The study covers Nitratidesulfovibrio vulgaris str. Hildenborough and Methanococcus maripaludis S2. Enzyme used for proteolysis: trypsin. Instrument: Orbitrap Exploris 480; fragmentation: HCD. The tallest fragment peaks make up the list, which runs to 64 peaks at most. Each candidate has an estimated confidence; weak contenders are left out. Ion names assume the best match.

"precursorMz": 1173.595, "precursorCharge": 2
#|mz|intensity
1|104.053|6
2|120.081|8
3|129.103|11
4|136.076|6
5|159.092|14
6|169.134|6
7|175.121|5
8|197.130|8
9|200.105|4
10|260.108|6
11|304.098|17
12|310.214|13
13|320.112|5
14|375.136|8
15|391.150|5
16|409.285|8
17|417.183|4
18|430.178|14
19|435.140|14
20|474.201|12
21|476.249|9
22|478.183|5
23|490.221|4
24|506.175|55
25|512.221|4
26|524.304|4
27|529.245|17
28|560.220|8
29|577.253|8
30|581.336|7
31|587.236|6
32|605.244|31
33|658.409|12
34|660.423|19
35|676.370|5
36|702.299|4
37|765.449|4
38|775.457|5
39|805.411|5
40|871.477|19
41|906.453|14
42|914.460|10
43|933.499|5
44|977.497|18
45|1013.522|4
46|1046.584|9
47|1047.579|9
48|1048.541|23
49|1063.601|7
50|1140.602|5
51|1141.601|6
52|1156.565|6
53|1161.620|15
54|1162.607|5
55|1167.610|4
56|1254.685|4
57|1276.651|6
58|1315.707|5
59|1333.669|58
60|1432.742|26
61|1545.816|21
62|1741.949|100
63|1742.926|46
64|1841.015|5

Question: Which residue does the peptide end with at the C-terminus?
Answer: Arginine, i.e. R.

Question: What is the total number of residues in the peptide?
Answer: Residue count: 23.

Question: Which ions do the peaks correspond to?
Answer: M immonium at 104.053 | int VP-CO at 169.134 | y1 at 175.121 | int VP at 197.130 | int GMA at 260.108 | b3 at 304.098 | int PVL at 310.214 | int MGM at 320.112 | int MGMA at 391.150 | int VPVL at 409.285 | b4 at 435.140 | y4 at 476.249 | a5 at 478.183 | b5 at 506.175 | a6 at 577.253 | int PVLVGD at 581.336 | b6-H2O at 587.236 | b6 at 605.244 | y6 at 676.370 | b7 at 702.299 | y7 at 805.411 | y17(2+) at 871.477 | y8 at 906.453 | b9 at 914.460 | y9 at 977.497 | b10 at 1013.522 | y10 at 1048.541 | y11 at 1161.620 | y12 at 1276.651 | y13 at 1333.669 | y14 at 1432.742 | y15 at 1545.816 | y17 at 1741.949 | y18 at 1841.015

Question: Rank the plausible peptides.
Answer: DMGMAVPVLVGDIAATESIATER
Reliability: secure